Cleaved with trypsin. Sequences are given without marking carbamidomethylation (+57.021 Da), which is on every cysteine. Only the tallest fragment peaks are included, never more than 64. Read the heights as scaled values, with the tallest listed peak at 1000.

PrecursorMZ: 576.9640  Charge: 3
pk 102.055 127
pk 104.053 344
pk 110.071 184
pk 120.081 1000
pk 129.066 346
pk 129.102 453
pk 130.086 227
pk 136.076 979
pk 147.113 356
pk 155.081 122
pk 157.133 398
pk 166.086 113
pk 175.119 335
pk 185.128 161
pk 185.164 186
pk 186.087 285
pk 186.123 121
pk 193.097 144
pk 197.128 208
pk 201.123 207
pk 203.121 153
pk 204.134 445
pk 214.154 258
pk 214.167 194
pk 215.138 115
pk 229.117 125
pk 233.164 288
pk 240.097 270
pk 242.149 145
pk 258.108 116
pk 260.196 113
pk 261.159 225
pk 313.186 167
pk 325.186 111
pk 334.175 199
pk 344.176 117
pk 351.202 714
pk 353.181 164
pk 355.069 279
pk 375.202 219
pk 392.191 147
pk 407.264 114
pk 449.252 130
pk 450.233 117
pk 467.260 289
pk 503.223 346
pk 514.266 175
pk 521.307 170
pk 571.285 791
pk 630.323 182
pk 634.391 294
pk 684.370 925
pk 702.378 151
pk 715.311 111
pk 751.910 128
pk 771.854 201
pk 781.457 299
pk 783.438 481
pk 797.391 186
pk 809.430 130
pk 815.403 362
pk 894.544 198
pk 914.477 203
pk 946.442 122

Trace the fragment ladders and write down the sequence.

A neutral mass of 1727.870 Da follows from the precursor at m/z 576.9640 with charge 3+.

y series read C-terminus first; origin at water plus a proton (19.018):
y1 147.113: +128.095 = K
y2 204.134: +57.021 = G
y3 351.202: +147.068 = F
y4 514.266: +163.064 = Y
y5 571.285: +57.019 = G
y6 684.370: +113.085 = L/I
y7 783.438: +99.068 = V
y8 914.477: +131.039 = M
Intact peptide (MH+) less the final y ion: 814.40 = an unresolved gap

The b ladder begins at 1.007 (a proton) and is read from the N-terminus:
b2 242.149: +241.142 = a gap, perhaps L/I + Q
b3 313.186: +71.037 = A
b5 467.260: +154.074 = a gap, perhaps G + P
b6 630.323: +163.063 = Y
b8 815.403: +185.080 = a gap, perhaps A + N, or G + Q
b9 946.442: +131.039 = M

These steps get as far as [241.142]A[154.074]Y[185.080]MVLGYFGK, leaving the gaps open. Each L may be isoleucine.

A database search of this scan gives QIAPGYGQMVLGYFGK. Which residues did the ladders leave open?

QI accounts for the 241.142 gap (calc. 241.143).
PG accounts for the 154.074 gap (calc. 154.074).
GQ accounts for the 185.080 gap (calc. 185.080).
Total: 1727.871 Da calculated, 1727.870 Da from the precursor.

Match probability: 0.99
Assignments:
ion	m/z
F immonium	120.081
Y immonium	136.076
y6	684.370
y5	571.285
y3	351.202
y7	783.438
y1-H2O	129.102
y2	204.134
int IA-CO	157.133
b8	815.403
y1	147.113
int PGYGQ	503.223
M immonium	104.053
b5	467.260
int GQ	186.087
a2	214.154
y1-NH3	130.086
y8	914.477
y3-NH3	334.175
b8-H2O	797.391
b6	630.323
y4	514.266
b3	313.186
int IA	185.128
b2	242.149
b5-H2O	449.252
int PG	155.081
b9	946.442
y2-H2O	186.123
b5-NH3	450.233